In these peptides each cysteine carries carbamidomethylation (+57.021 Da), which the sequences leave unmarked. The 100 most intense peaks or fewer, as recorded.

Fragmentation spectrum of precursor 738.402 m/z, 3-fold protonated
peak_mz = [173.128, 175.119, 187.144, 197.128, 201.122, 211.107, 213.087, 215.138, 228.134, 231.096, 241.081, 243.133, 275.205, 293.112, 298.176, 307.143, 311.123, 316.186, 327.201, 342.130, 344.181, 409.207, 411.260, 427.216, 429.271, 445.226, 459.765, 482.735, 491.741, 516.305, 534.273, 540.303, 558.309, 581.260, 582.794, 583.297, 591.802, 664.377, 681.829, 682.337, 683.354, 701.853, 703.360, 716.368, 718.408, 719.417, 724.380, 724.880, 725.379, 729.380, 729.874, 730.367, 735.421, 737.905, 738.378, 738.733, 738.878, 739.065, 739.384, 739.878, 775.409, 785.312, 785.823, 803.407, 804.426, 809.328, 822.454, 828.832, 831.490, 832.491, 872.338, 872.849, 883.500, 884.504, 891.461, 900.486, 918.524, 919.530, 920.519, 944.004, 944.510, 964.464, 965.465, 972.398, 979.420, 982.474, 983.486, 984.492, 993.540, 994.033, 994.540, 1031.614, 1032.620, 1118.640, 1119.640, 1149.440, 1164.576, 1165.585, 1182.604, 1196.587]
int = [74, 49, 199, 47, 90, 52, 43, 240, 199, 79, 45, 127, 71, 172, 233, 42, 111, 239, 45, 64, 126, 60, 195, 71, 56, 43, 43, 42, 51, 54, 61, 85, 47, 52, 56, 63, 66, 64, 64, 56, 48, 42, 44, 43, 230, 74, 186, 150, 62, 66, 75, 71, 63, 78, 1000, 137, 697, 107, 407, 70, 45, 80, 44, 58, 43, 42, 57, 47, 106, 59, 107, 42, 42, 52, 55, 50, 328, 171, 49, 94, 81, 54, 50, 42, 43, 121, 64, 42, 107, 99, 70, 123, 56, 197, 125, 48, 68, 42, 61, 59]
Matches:
* VQVSHIASCISLSISQVEKK, probability 99%
Molecular formula: C95H165N27O31S
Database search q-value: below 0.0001
Measured neutral mass: 2212.184 Da
Fragment matches: 918.524 [y8]; 316.186 [y5++]; 718.408 [y6]; 228.134 [b2]; 1118.640 [y10]; 919.530 [y8 isotope]; 1119.640 [y10 isotope]; 1031.614 [y9]; 982.474 [b9]; 993.540 [y18++]; 831.490 [y7]; 994.033 [y18++ isotope]; 944.004 [y17++]; 201.122 [internal-IS]; 944.510 [y17++ isotope]; 719.417 [y6 isotope]; 173.128 [internal-IS-CO]; 275.205 [y2]; 994.540 [y18++ 2nd isotope]; 1164.576 [b11-H2O]; 591.802 [b11++]; 983.486 [b9 isotope]; 664.377 [b6]; 735.421 [b7]; 583.297 [b11-H2O++ isotope]; 1182.604 [b11]; 534.273 [b5-NH3]; 832.491 [y7 isotope]; 822.454 [b8]; 582.794 [b11-H2O++]; 1032.620 [y9 isotope]; 516.305 [y9++]; 964.464 [b9-H2O]; 211.107 [b2-NH3]; 491.741 [b9++]; 965.465 [b9-H2O isotope]; 900.486 [y16++]; 683.354 [b13-NH3++]; 327.201 [b3]; 775.409 [y14++]; 459.765 [y8++]; 804.426 [b8-H2O]; 482.735 [b9-H2O++]; 1165.585 [b11-H2O isotope]; 984.492 [b9 2nd isotope]

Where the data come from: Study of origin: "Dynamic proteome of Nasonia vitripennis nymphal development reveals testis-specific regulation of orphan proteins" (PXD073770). Sample from Nasonia vitripennis. The digest was prepared with trypsin. Measurements were performed with Q Exactive HF as the instrument.